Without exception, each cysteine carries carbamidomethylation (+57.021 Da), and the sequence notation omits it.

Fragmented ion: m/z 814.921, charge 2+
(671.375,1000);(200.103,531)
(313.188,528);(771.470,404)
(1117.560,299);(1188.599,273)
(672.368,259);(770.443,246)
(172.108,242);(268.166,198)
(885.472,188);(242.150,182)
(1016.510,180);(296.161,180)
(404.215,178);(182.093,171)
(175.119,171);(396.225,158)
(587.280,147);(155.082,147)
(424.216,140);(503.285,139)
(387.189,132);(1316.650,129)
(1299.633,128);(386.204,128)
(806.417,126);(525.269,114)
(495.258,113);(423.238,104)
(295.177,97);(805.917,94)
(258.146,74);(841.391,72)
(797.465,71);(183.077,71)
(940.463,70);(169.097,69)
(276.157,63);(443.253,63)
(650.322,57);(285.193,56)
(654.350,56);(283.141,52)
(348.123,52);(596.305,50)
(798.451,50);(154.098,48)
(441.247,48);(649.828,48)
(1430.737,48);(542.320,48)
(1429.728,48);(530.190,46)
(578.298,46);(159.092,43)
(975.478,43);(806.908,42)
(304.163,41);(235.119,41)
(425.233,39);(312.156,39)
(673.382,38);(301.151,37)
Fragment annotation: y2 +EK (276.157) | y3 +Q (404.215) | y4 +V (503.285) | y6 +PA (671.375) | y7 +V (770.443) | y8 +D (885.472) | y9 +M (1016.510) | y10 +T (1117.560) | y11 +A (1188.599) | y12 +Q (1316.650) | y13 +I (1429.728) | b2 +QA (200.103) | b3 +I (313.188) | b4 +Q (441.247) | y2-H2O (258.146) | y3-H2O (386.204) | y3-NH3 (387.189) | y6-NH3 (654.350) | y12-NH3 (1299.633) | y12-H2O++ (649.828) | y12-NH3++ (650.322) | b2-H2O (182.093) | b2-NH3 (183.077) | b3-H2O (295.177) | b3-NH3 (296.161) | b4-H2O (423.238) | b5-NH3 (495.258) | b6-NH3 (596.305) | b8-H2O (841.391) | b9-H2O (940.463) | a2 (172.108) | a3 (285.193) | precursor-H2O++ (805.917) | precursor-NH3++ (806.417) | int(PA) (169.097) | int(IQ) (242.150) | int(VPA) (268.166) | int(QAT-H2O) (283.141) | int(QAT) (301.151) | int(DVP) (312.156) | int(TMD) (348.123) | int(PAVQ) (396.225) | int(PAVQE) (525.269) | y13 iso1 (1430.737)
Best candidate: QAIQATMDVPAVQEK
Match probability: 99%
Lower-ranked matches: none in contention
PTMs: none
Elemental formula: C69H117N19O24S
Theoretical neutral mass: 1627.8240 Da
Bonds covered: 11 of 14
Protein: Laminin subunit gamma-1 (A0A8R2ALQ3)
Organism: Bombyx mori
Measured neutral mass: 1627.827 Da
Stretches of unproven order: Q1-A2, P10-A11, E14-K15

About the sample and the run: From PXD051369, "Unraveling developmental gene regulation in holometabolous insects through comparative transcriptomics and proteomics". The sample was prepared from Bombyx mori. Sample conditions: material: whole animal; time: pupa, day 3 post-pupation; stage: pupa. The sample was digested using trypsin. Acquisition details: instrument Orbitrap Exploris 480, fragmentation HCD.